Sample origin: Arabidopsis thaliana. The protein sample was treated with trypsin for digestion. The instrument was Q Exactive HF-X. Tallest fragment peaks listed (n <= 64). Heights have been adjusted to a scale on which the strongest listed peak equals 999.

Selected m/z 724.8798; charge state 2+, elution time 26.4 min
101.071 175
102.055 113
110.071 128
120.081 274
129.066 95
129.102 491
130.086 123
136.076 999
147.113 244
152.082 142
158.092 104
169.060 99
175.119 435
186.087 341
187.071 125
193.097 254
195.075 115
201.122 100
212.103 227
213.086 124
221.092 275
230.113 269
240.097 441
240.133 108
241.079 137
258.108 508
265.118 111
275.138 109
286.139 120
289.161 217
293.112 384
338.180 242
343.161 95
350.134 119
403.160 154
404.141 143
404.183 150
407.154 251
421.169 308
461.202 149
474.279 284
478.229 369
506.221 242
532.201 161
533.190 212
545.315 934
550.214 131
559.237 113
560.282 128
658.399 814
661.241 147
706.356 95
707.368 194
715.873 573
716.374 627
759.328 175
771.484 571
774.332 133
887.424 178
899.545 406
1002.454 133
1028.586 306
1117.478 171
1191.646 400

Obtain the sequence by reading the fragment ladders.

The precursor at m/z 724.8798, charge 2+, has a neutral mass of 1447.745 Da.

y ladder, starting at 19.018 for water plus a proton, read from the C-terminus:
y1 175.119: +156.101 = R
y2 289.161: +114.042 = N
y3 474.279: +185.118 = K(+57.02)
y4 545.315: +71.036 = A
y5 658.399: +113.084 = L/I
y6 771.484: +113.085 = L/I
y7 899.545: +128.061 = Q
y8 1028.586: +129.041 = E
y9 1191.646: +163.060 = Y
Between the last y ion and the whole peptide (MH+): 257.11 = perhaps A + W, or E + Q (order unknown)

b-ion ladder, read starting at the N-terminus, from a single proton (1.007):
b2 258.108: +257.101 = perhaps A + W, or C(+57.02) + P, or E + Q (order unknown)
b3 421.169: +163.061 = Y
b4 550.214: +129.045 = E

Reading, N- to C-terminus: [257.101]YEQLLAK(+57.02)NR (unresolved stretches are given as masses). Any L could be I.

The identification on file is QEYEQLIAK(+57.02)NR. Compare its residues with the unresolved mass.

257.101: QE, 257.101 by calculation
Total: 1447.742 Da calculated, 1447.745 Da from the precursor.

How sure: probable, 90%
Peaks accounted for: 175.12: y1, 289.16: y2, 474.28: y3, 545.32: y4, 658.40: y5, 771.48: y6, 899.55: y7, 1028.59: y8, 1191.65: y9, 258.11: b2, 421.17: b3, 550.21: b4, 158.09: y1-NH3, 240.10: b2-H2O, 241.08: b2-NH3, 403.16: b3-H2O, 404.14: b3-NH3, 532.20: b4-H2O, 533.19: b4-NH3, 661.24: b5-NH3, 774.33: b6-NH3, 101.07: a1, 230.11: a2, 715.87: prec-H2O^2, 265.12: internal-EY-CO, 293.11: internal-EY, 102.06: imm. E, 136.08: imm. Y, 716.37: prec-H2O^2 isotope